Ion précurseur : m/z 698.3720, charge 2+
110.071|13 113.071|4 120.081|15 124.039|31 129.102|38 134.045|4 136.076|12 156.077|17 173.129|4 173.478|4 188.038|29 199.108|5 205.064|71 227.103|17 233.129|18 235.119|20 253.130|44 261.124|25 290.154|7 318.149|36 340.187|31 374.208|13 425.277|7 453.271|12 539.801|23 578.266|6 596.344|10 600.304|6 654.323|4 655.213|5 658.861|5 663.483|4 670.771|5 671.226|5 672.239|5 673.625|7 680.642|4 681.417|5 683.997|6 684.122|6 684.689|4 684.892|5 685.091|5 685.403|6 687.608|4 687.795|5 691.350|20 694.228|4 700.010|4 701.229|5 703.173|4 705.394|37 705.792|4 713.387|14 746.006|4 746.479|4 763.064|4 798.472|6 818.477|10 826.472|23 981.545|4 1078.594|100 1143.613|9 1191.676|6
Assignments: H immonium (110.071); Y immonium (136.076); y1 (156.077); int. PE-CO (199.108); b2 (205.064); int. PE (227.103); int. PY-CO (233.129); y2-H2O (235.119); y2 (253.130); int. PY (261.124); a3 (290.154); b3 (318.149); int. LPE (340.187); int. IPY (374.208); int. LPEL (453.271); y9++ (539.801); b5 (578.266); y10++ (596.344); int. PYLPE (600.304); b6 (691.350); y6 (705.394); int. PYLPEL (713.387); y7 (818.477); y8 (981.545); y9 (1078.594); b10 (1143.613); y10 (1191.676)
Peptide: GM[Oxidation]IPYLPELIPH - very strong, 99%
Mods: oxidation on M2; Molecular formula: C66H102N14O17S; Calculated monoisotopic mass: 1394.7268 Da; Error: +1.9 ppm; Bonds covered: 7 of 11; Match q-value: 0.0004; Species: Homo sapiens; Observed mass: 1394.729 Da; Order taken from the database: G1-M2, P7-I10

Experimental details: Organism: Homo sapiens. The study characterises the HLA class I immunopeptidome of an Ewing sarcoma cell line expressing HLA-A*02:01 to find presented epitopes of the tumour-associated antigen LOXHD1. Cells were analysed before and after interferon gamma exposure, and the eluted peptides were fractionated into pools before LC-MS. The analysis was done without digesting the sample with a protease. The measurements used Orbitrap Fusion as the mass spectrometer and HCD for fragmentation.